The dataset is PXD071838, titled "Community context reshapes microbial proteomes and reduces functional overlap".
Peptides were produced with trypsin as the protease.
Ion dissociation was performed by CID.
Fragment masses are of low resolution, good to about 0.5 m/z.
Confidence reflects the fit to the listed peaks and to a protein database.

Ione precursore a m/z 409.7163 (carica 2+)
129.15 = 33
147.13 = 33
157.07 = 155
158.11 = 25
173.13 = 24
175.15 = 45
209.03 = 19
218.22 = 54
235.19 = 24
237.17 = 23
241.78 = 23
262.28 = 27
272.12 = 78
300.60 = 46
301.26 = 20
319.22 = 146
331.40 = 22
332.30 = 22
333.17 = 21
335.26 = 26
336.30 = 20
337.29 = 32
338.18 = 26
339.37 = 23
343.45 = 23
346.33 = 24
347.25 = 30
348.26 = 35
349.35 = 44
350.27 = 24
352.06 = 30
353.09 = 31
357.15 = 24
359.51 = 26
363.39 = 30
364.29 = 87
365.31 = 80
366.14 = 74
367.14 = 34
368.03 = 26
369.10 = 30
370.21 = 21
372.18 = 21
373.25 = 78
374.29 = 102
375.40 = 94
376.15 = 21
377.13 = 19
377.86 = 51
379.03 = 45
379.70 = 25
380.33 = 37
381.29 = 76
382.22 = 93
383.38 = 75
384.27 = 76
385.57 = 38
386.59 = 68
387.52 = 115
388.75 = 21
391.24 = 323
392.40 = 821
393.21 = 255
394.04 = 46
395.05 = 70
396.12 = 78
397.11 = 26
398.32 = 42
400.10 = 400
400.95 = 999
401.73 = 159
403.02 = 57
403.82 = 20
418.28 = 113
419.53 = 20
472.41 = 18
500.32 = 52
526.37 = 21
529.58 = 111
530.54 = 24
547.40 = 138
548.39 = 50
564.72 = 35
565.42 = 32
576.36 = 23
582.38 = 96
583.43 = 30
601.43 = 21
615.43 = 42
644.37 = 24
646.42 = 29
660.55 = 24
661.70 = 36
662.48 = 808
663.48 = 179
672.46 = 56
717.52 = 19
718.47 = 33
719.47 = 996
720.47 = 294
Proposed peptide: VGDEVTAK
Estimated probability: 0.99
Modified residues: none | Elemental formula: C34H59N9O14 | Calculated monoisotopic mass: 817.4181 Da | Error: -0.1 ppm | Share of listed intensity explained: 45% | Cleavages seen: 7 of 7 | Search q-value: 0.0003 | Organism: Butyrivibrio fibrisolvens | Precursor neutral mass: 817.418 Da
Matched peaks: y1 (147.13); b2 (157.07); y2 (218.22); b3 (272.12); y3 (319.22); p-H2O++ (400.95); y4 (418.28); b5 (500.32); y5 (547.40); y5 13C (548.39); b6 (601.43); y6 (662.48); y6 13C (663.48); b7 (672.46); y7 (719.47); y7 13C (720.47)